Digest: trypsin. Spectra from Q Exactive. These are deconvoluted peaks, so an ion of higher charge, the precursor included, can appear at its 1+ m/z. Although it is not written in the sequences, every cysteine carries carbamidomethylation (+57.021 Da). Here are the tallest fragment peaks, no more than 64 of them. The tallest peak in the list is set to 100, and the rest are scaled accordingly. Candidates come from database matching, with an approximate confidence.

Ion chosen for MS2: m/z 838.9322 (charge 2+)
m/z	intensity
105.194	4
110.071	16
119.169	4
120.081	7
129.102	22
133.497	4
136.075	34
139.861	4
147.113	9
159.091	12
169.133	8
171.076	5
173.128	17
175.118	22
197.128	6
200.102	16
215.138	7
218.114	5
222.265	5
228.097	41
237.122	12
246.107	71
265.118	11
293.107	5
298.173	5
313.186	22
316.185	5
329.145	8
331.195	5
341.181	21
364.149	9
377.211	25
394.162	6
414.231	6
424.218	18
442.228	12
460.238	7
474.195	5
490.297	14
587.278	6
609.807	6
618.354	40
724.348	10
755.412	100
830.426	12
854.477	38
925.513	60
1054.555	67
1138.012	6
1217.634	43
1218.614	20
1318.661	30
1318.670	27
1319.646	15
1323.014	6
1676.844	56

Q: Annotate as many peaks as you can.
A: {"175.118": "y(1)", "377.211": "y(3)", "490.297": "y(4)", "618.354": "y(5)", "755.412": "y(6)", "854.477": "y(7)", "925.513": "y(8)", "1054.555": "y(9)", "1217.634": "y(10)", "1318.670": "y(11)", "246.107": "b(3)", "460.238": "b(5)", "228.097": "b(3)-H2O", "341.181": "b(4)-H2O", "442.228": "b(5)-H2O", "218.114": "a(3)", "830.426": "p-NH3^2+", "1676.844": "p", "197.128": "internal-TL-H2O", "215.138": "internal-TL", "237.122": "internal-TY-CO", "265.118": "internal-TY", "298.173": "internal-TLT-H2O", "316.185": "internal-TLT", "364.149": "internal-YEA", "394.162": "internal-TYE", "110.071": "immonium H", "136.075": "immonium Y"}

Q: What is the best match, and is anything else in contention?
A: SGTLTYEAVHQLTTR
ID confidence: high
Other candidates: nothing close

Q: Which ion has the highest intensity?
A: m/z: 755.412 | Ion: y(6) | Description: the last 6 residues (HQLTTR), charge 1+